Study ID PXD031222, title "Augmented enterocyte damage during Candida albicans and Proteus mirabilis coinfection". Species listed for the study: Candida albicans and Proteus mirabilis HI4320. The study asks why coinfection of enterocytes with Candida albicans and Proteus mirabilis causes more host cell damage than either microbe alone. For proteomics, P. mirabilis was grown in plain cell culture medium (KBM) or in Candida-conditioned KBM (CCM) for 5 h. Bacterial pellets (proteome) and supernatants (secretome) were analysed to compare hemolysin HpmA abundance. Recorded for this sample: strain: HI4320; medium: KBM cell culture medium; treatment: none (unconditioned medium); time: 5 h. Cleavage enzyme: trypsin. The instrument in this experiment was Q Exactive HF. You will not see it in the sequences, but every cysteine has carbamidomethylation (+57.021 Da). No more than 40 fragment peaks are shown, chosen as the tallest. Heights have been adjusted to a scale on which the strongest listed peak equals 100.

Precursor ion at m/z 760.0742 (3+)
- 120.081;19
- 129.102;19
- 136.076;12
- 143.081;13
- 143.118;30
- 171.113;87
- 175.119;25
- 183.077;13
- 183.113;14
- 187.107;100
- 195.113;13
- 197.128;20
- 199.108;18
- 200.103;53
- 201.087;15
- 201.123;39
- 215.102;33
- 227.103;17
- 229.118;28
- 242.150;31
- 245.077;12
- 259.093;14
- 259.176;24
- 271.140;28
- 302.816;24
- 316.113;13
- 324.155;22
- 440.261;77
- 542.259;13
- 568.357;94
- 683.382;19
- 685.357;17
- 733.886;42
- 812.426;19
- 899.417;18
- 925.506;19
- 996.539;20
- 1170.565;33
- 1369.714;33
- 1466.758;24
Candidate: VAAQLDLTPPEFALEDKPPAR
Estimated confidence: 99%
Modified residues: none | Chemical formula: C103H164N26O32 | Theoretical neutral mass: 2277.2005 Da | Error: +0.1 ppm | Bonds covered: 11 of 20 | Source protein: Exported protein (PMI0667, B4ET06) | Location: 227-247 | Taxon: Proteus mirabilis | Observed mass: 2277.201 Da
Assigned peaks: {"175.12": "y1", "440.26": "y4", "568.36": "y5", "683.38": "y6", "812.43": "y7", "925.51": "y8", "996.54": "y9", "1369.71": "y12", "685.36": "y12++", "1466.76": "y13", "733.89": "y13++", "171.11": "b2", "242.15": "b3", "143.12": "a2", "143.08": "int AA", "195.11": "int PP", "199.11": "int TP", "200.10": "int AQ", "201.12": "int LD-CO", "227.10": "int PE", "229.12": "int LD", "245.08": "int ED", "271.14": "int AAQ", "324.16": "int PPE", "542.26": "int PPEFA", "120.08": "immonium F"}